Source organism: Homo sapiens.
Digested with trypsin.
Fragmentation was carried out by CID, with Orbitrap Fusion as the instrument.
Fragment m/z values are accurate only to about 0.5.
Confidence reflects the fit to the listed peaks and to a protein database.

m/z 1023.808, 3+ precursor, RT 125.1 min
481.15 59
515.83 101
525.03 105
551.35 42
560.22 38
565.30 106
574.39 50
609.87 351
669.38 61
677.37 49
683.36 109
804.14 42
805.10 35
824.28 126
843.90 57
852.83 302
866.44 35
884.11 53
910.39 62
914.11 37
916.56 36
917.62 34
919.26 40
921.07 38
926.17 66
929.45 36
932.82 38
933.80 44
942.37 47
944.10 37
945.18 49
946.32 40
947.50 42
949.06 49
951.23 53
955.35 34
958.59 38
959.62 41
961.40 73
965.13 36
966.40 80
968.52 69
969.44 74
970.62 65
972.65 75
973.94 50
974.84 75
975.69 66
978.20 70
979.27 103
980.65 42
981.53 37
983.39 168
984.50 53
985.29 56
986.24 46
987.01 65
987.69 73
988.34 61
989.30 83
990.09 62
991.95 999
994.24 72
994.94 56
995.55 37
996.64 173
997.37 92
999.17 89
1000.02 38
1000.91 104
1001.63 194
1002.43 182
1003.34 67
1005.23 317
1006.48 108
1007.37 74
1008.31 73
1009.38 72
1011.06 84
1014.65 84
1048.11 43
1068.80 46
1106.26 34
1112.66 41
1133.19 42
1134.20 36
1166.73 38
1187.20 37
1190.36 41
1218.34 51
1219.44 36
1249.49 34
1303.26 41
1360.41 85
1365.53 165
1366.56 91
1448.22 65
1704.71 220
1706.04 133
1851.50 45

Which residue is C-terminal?
Arginine, R.

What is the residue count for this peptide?
Length: 24 residues.

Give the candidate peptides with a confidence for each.
* [TMT6plex]-TFQAFHSVAFPSC[Carbamidomethyl]GPC[Carbamidomethyl]LEQQDEER (prob. 99%)

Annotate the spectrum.
515.83 → b7-H2O++
525.03 → b7++
565.30 → b8-H2O++
609.87 → b9++
677.37 → b4
683.36 → b10++
824.28 → b5
852.83 → y14++
961.40 → b6
1011.06 → y17++
1360.41 → y11
1365.53 → b10
1366.56 → b10 isotope
1448.22 → b23++
1704.71 → y14
1851.50 → y15

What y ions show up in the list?
y11, y14, y15 and y17.

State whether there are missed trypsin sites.
Zero missed sites.